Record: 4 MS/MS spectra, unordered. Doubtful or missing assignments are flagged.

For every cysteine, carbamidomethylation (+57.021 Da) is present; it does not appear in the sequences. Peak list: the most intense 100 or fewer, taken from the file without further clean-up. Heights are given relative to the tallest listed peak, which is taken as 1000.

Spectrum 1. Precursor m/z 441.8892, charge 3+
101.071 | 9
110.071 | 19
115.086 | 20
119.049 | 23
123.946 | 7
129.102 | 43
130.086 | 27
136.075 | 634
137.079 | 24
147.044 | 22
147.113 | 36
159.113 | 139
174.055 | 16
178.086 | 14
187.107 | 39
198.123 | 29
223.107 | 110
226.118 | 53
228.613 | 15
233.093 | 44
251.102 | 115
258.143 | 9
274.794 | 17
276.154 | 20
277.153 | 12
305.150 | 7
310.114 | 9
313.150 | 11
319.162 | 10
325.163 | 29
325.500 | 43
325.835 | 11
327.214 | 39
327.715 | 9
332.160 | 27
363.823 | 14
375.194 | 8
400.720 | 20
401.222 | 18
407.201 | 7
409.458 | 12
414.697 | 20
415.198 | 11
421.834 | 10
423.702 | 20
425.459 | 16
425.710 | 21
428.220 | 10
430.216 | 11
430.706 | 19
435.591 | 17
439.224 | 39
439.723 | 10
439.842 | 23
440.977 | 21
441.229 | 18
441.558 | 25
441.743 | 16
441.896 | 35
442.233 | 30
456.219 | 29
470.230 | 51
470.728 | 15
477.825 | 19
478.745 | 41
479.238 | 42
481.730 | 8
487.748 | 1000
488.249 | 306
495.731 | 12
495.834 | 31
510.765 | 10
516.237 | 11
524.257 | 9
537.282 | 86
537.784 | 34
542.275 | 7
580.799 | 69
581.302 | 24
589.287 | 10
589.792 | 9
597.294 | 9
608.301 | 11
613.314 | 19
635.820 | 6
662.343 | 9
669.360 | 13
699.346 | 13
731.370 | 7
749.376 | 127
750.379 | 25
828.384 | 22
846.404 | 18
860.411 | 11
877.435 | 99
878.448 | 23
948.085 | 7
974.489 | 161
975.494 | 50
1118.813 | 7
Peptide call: YSVPQSTREEK - confident
Peak annotations: [(101.071, "imm. Q"), (129.102, "y1-18"), (130.086, "y1-17"), (136.075, "imm. Y"), (137.079, "imm. Y isotope"), (147.113, "y1"), (159.113, "internal SV-28"), (187.107, "internal SV"), (198.123, "internal PQ-28"), (223.107, "a2"), (226.118, "internal PQ"), (233.093, "b2-18"), (251.102, "b2"), (258.143, "y2-18"), (276.154, "y2"), (313.150, "internal PQS"), (325.500, "y8(3+)"), (325.835, "y8(3+) isotope"), (332.160, "b3-18"), (375.194, "y6(2+)"), (430.216, "y7-18(2+)"), (430.706, "y7-17(2+)"), (439.224, "y7(2+)"), (439.723, "y7(2+) isotope"), (478.745, "y8-18(2+)"), (479.238, "y8-17(2+)"), (487.748, "y8(2+)"), (488.249, "y8(2+) isotope"), (516.237, "b9-17(2+)"), (537.282, "y9(2+)"), (537.784, "y9(2+) isotope"), (580.799, "y10(2+)"), (581.302, "y10(2+) isotope"), (662.343, "y5"), (699.346, "internal PQSTRE"), (731.370, "y6-18"), (749.376, "y6"), (750.379, "y6 isotope"), (860.411, "y7-17"), (877.435, "y7"), (974.489, "y8"), (975.494, "y8 isotope")]

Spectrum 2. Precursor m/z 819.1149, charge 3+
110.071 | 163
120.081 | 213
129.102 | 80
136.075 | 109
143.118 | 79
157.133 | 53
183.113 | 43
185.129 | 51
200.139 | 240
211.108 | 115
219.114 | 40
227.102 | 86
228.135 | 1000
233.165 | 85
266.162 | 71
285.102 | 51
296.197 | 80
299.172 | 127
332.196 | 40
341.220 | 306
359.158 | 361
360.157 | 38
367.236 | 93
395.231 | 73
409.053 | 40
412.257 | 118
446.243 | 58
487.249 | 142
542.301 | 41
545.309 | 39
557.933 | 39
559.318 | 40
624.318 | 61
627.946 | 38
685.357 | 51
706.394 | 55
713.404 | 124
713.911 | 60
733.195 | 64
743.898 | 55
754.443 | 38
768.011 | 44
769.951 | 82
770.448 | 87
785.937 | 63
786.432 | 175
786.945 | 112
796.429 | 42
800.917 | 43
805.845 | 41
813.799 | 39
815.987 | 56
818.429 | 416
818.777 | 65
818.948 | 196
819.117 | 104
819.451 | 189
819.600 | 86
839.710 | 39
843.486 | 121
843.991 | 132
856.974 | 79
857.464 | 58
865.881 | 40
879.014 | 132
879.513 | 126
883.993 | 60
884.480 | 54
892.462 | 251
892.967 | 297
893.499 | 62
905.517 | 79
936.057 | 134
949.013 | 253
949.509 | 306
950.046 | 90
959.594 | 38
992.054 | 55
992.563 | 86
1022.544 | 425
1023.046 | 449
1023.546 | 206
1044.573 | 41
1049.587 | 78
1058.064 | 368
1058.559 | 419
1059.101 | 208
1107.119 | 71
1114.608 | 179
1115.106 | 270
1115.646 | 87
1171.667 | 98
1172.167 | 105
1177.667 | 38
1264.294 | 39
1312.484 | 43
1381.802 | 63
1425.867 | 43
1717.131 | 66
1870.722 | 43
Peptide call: LNLAFIANLFNRYPALHKPEN - probable
Peak annotations: [(110.071, "imm. H"), (120.081, "imm. F"), (136.075, "imm. Y"), (157.133, "internal LA-28"), (185.129, "internal LA"), (200.139, "a2"), (211.108, "b2-17"), (219.114, "internal AF"), (227.102, "internal PE"), (228.135, "b2"), (266.162, "internal HK"), (299.172, "internal NLA"), (332.196, "internal LAF"), (341.220, "b3"), (359.158, "y3"), (395.231, "b4-17"), (412.257, "b4"), (446.243, "internal NLAF"), (487.249, "y4"), (542.301, "b5-17"), (624.318, "y5"), (819.117, "parent(3+)"), (819.451, "parent(3+) isotope"), (892.462, "y15(2+)"), (892.967, "y15(2+) isotope"), (949.013, "y16(2+)"), (949.509, "y16(2+) isotope"), (1022.544, "y17(2+)"), (1023.046, "y17(2+) isotope"), (1023.546, "y17(2+) 2nd isotope"), (1058.064, "y18(2+)"), (1058.559, "y18(2+) isotope"), (1114.608, "y19(2+)"), (1115.106, "y19(2+) isotope")]

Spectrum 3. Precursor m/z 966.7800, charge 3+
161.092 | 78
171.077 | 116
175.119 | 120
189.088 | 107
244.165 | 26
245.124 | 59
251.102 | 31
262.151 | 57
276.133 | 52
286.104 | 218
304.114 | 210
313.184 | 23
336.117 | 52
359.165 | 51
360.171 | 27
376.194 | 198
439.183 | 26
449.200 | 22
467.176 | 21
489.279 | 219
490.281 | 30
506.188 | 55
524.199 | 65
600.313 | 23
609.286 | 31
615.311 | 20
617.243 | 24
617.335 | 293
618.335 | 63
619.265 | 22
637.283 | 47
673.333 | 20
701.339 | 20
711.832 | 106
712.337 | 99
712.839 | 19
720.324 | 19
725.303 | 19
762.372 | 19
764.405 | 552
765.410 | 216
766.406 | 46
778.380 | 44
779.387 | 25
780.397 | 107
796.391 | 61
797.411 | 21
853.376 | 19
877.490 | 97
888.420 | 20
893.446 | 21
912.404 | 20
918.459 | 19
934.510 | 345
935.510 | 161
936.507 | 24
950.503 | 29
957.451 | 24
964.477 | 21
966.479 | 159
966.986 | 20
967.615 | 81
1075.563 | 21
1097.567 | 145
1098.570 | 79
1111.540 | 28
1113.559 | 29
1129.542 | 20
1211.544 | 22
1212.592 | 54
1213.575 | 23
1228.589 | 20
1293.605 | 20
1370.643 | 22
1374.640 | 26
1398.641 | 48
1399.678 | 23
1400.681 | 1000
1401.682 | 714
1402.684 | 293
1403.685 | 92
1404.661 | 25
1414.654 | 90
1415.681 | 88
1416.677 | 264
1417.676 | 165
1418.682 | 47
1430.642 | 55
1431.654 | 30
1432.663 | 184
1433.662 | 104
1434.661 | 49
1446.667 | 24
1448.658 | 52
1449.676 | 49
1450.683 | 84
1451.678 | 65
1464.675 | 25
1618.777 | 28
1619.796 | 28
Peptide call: YN(+0.98)TRATNYNAGDRSTDYGIFQINSR - possible; else YNTRATN(+0.98)YNAGDRSTDYGIFQINSR - unlikely; else YNTRATNYNAGDRSTDYGIFQINSR picked at isotope +1 - unlikely
Peak annotations for the leading candidate: [(161.092, "internal ST-28"), (171.077, "internal ST-18"), (175.119, "y1"), (189.088, "internal ST"), (245.124, "y2-17"), (251.102, "a2"), (262.151, "y2"), (276.133, "internal FQ"), (286.104, "internal STD-18"), (304.114, "internal STD"), (336.117, "internal DYG"), (359.165, "y3-17"), (360.171, "y3-17 isotope"), (376.194, "y3"), (449.200, "internal DYGI"), (467.176, "internal STDY"), (489.279, "y4"), (490.281, "y4 isotope"), (600.313, "y5-17"), (617.335, "y5"), (618.335, "y5 isotope"), (764.405, "y6"), (765.410, "y6 isotope"), (877.490, "y7"), (934.510, "y8"), (935.510, "y8 isotope"), (936.507, "y8 2nd isotope"), (957.451, "y17(2+)"), (1097.567, "y9"), (1098.570, "y9 isotope"), (1212.592, "y10"), (1400.681, "y12"), (1401.682, "y12 isotope"), (1402.684, "y12 2nd isotope"), (1403.685, "y12 3rd isotope"), (1449.676, "parent(2+)")]

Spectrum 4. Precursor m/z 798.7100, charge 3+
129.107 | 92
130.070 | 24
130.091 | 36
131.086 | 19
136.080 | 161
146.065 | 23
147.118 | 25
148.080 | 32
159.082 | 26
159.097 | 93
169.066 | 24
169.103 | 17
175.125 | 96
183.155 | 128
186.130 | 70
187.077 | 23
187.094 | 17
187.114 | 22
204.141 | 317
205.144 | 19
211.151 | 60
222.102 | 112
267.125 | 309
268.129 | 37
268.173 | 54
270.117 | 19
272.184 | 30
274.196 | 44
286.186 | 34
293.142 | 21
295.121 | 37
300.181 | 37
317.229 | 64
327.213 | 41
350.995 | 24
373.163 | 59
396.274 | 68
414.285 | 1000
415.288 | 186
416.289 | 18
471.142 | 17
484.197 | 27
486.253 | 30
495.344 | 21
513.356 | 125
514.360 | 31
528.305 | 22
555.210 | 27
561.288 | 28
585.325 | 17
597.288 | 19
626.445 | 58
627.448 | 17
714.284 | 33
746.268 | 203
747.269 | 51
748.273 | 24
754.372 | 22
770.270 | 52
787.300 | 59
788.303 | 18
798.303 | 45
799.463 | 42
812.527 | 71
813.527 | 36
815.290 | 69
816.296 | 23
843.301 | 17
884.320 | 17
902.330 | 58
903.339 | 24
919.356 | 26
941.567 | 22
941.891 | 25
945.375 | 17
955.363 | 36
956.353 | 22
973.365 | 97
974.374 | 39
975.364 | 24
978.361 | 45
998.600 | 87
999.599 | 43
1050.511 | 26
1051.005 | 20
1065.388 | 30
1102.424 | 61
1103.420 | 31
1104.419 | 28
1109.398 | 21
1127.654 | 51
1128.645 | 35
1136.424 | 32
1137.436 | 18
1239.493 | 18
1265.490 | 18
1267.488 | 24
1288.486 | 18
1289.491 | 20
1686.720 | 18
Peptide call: (+42.01)-AENAPRMHCSAEGEWLVPIGK - possible; else KDEHKQQGELYM(+15.99)WDSIDQK - unlikely
The evidence is split between these peptides.
Peak annotations for the leading candidate: none made

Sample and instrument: Sample origin: Homo sapiens. Peptides were fragmented with HCD.